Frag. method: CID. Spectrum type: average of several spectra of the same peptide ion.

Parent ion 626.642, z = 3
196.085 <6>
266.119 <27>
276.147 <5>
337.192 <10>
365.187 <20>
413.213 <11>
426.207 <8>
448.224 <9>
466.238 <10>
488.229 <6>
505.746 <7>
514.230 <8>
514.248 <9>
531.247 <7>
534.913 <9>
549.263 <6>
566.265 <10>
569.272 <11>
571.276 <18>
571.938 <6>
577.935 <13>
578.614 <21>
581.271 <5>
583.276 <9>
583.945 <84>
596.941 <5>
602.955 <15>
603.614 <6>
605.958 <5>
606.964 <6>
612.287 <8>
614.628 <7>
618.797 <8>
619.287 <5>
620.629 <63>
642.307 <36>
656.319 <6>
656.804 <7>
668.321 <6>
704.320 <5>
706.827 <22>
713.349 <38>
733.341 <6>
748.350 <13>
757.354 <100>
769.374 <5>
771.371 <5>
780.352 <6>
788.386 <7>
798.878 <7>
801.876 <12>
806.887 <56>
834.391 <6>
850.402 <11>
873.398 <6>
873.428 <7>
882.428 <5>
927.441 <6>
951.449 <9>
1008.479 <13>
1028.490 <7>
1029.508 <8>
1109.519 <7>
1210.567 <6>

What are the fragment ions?
266.12 b3; 276.15 y2; 337.19 a4; 365.19 b4; 413.21 y3; 448.22 b5-H2O; 466.24 b5; 505.75 b11-H2O²⁺; 514.25 y4; 549.26 b6-H2O; 571.28 y5; 583.28 b12²⁺; 583.95 y17³⁺; 602.96 y18³⁺; 618.80 b13²⁺; 620.63 prec-H2O³⁺; 642.31 y6; 656.32 y13²⁺; 668.32 b7; 706.83 y14²⁺; 713.35 y7; 733.34 b16²⁺; 748.35 y15-H2O²⁺; 757.35 y15²⁺; 769.37 b8; 801.88 b17²⁺; 806.89 y16²⁺; 850.40 y8; 927.44 b10; 951.45 y9; 1008.48 y10; 1028.49 b11; 1029.51 b11 M+1; 1109.52 y11; 1210.57 y12

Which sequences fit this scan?
AGHVTTTTTGTHAAGTHEK (prob. 99%)